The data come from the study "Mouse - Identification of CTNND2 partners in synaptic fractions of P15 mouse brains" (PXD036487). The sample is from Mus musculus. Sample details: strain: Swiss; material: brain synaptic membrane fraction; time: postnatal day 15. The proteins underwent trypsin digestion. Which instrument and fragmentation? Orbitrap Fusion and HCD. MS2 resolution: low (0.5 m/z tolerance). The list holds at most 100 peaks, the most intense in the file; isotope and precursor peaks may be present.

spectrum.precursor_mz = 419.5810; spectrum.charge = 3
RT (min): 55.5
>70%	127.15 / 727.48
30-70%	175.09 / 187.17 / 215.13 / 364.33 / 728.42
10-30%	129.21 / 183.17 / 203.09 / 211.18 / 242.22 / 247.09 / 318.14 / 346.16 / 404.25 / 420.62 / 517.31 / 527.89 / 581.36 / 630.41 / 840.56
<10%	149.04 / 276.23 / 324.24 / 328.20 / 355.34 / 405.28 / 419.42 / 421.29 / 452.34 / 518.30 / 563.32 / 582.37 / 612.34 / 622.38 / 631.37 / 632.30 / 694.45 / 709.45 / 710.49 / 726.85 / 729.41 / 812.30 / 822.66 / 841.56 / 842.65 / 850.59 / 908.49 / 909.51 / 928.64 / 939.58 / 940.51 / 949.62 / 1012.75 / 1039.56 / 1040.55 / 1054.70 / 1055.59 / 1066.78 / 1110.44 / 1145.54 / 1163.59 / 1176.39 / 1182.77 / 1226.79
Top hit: AMDVLPILKEK [0.99]
Chemical formula: C57H101N13O16S; Mass error: +0.1 ppm; Cleavages seen: 8 of 10; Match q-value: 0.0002; Organism: Mus musculus
Peak assignments: 129.21 = y1-18, 175.09 = a2, 203.09 = b2, 211.18 = y5^3+, 276.23 = y2, 318.14 = b3, 355.34 = y6-18^2+, 364.33 = y6^2+, 404.25 = y3, 405.28 = y3 iso1, 517.31 = y4, 518.30 = y4 iso1, 527.89 = y9^2+, 630.41 = y5, 631.37 = y5 iso1, 709.45 = y6-18, 710.49 = y6-18 iso1, 727.48 = y6, 728.42 = y6 iso1, 840.56 = y7, 841.56 = y7 iso1, 939.58 = y8, 940.51 = y8 iso1, 1054.70 = y9, 1055.59 = y9 iso1